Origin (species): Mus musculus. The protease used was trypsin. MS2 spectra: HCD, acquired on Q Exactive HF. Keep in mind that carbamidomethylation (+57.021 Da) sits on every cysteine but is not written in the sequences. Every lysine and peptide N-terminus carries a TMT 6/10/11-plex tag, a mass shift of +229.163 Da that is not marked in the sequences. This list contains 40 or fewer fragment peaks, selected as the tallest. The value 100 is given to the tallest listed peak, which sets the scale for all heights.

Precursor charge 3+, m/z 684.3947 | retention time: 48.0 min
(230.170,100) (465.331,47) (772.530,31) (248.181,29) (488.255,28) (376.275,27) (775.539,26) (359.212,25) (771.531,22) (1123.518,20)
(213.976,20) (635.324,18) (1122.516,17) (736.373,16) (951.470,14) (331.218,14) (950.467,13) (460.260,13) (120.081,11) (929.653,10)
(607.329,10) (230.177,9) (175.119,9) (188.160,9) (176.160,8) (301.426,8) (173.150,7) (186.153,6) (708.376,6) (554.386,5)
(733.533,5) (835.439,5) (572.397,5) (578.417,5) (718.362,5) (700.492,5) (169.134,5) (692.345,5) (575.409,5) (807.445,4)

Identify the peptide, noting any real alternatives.
EEFTVN[Deamidated]GDPVKK
Assignment confidence: 98%
Could also be: -

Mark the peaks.
- 120.081: F immonium
- 230.170: tag ion
- 331.218: a1
- 359.212: b1
- 376.275: y1
- 460.260: a2
- 465.331: y4^2
- 488.255: b2
- 554.386: int(PVK)
- 607.329: a3
- 635.324: b3
- 708.376: a4
- 718.362: b4-H2O
- 733.533: y2
- 736.373: b4
- 807.445: a5
- 835.439: b5
- 929.653: y4
- 950.467: b6
- 951.470: b6 M+1
- 1122.516: b8
- 1123.518: b8 M+1